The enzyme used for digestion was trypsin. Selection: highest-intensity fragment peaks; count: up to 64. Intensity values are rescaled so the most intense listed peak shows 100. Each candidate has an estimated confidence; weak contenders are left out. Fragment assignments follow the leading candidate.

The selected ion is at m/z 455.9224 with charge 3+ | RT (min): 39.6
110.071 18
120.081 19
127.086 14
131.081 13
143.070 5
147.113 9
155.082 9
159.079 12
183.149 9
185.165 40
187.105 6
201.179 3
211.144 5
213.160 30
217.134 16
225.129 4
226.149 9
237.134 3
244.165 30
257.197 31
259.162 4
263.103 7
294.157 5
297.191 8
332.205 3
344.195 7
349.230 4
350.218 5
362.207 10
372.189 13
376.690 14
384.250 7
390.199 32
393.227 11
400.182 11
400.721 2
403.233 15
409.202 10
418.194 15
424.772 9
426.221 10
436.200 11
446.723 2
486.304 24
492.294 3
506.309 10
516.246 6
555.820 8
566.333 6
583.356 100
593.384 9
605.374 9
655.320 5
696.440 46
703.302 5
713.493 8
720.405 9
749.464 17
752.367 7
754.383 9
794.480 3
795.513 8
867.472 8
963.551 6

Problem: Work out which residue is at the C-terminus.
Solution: Lysine, K.

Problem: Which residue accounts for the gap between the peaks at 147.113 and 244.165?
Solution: A residue mass of 97.053, that of proline (P), matches the observed gap of 97.052.

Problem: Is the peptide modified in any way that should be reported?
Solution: None to report.

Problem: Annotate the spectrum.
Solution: 244.165 is y2; 120.081 is imm F; 110.071 is imm H; 749.464 is y7; 403.233 is y11^3+; 131.081 is a2; 159.079 is b2; 593.384 is y5; 147.113 is y1; 424.772 is y8^2+; 555.820 is y10^2+; 297.191 is y5^2+; 963.551 is y9; 446.723 is b9-H2O^2+

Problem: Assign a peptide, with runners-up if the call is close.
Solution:
1) TGPFDVGVHVLPK (confidence 99%)